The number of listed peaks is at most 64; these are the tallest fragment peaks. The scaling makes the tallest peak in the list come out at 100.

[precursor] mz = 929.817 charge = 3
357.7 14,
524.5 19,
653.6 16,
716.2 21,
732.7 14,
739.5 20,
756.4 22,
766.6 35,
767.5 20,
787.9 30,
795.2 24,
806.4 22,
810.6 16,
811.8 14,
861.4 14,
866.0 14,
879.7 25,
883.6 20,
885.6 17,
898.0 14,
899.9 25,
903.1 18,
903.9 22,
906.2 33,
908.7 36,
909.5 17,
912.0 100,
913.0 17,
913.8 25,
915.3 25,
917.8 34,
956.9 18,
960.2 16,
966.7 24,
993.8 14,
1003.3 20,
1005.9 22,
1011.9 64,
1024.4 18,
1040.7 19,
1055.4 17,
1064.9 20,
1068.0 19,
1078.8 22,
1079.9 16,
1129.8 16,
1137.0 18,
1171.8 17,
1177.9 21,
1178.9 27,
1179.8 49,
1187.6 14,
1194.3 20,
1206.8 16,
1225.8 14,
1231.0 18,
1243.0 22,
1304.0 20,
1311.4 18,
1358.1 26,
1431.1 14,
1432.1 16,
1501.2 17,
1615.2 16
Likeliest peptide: QLDDLGDISTLADPGVVAQLIEFTEK
Probability correct: 90%
Alternative assignments: none close
Formula: C123H199N29O44
Monoisotopic mass: 2786.4226 Da
Intensity explained: 29%
Bonds covered: 9 of 25
Species: Selaginella moellendorffii
Measured neutral mass: 2786.429 Da
Order not shown by the fragments: Q1-L11, P14-V16, A18-Q19, F23-K26
Fragment ions: [(1011.9, "b20++"), (766.6, "y6+"), (1358.1, "b13+"), (879.7, "y7+"), (1078.8, "y9+"), (1243.0, "b12+"), (806.4, "b16++"), (716.2, "y13++"), (1177.9, "y10+"), (739.5, "b7-H2O+"), (767.5, "y6+ 13C"), (1040.7, "b10-H2O+"), (524.5, "y4+"), (1171.8, "b11+"), (1079.9, "y9+ 13C"), (653.6, "y5+"), (1431.1, "y13+"), (1225.8, "b12-NH3+")]

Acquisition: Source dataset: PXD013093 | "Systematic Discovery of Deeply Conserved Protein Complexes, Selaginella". The sample is from Selaginella moellendorffii. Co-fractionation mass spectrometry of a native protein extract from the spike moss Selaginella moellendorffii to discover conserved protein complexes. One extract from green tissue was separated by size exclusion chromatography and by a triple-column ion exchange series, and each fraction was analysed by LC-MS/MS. Sample conditions: run type: fraction series; material: green tissue; extract: native protein extract, size exclusion chromatography; fraction: SEC fraction 12. Proteolytic enzyme: trypsin. Acquisition was done on Orbitrap Fusion Lumos. MS2 resolution: low (0.5 m/z tolerance).